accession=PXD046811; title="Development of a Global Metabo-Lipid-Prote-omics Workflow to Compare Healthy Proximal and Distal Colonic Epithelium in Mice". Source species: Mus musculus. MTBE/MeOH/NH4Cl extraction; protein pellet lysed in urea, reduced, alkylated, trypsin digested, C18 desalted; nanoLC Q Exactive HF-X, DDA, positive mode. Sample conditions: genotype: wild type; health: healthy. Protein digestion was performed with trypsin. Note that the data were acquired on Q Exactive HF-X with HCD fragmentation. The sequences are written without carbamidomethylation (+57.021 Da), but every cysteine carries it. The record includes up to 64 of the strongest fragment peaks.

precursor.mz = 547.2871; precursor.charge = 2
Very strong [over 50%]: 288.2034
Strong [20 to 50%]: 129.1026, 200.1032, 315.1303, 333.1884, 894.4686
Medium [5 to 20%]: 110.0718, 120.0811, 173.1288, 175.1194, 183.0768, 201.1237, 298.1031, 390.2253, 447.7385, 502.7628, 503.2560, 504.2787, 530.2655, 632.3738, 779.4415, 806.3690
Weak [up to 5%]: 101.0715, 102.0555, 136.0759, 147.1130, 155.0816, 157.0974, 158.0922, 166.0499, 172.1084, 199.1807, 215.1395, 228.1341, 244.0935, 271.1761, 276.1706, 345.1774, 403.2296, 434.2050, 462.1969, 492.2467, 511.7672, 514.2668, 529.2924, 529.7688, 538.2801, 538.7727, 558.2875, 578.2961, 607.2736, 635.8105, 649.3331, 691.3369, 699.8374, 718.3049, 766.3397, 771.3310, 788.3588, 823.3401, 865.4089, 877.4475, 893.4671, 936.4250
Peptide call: QADFFQIPK, probability 0.80 / AQDFFQIPK, probability 0.15
Identified fragments (first sequence):
m/z 101.0715: a(1)
m/z 120.0811: imm F
m/z 129.1026: y(1)-H2O
m/z 147.1130: y(1)
m/z 172.1084: a(2)
m/z 183.0768: b(2)-NH3
m/z 200.1032: b(2)
m/z 298.1031: b(3)-NH3
m/z 315.1303: b(3)
m/z 390.2253: y(6)^2+
m/z 434.2050: a(4)
m/z 447.7385: y(7)^2+
m/z 462.1969: b(4)
m/z 538.2801: precursor-H2O^2+
m/z 538.7727: precursor-NH3^2+
m/z 632.3738: y(5)
m/z 779.4415: y(6)
m/z 877.4475: y(7)-NH3
m/z 894.4686: y(7)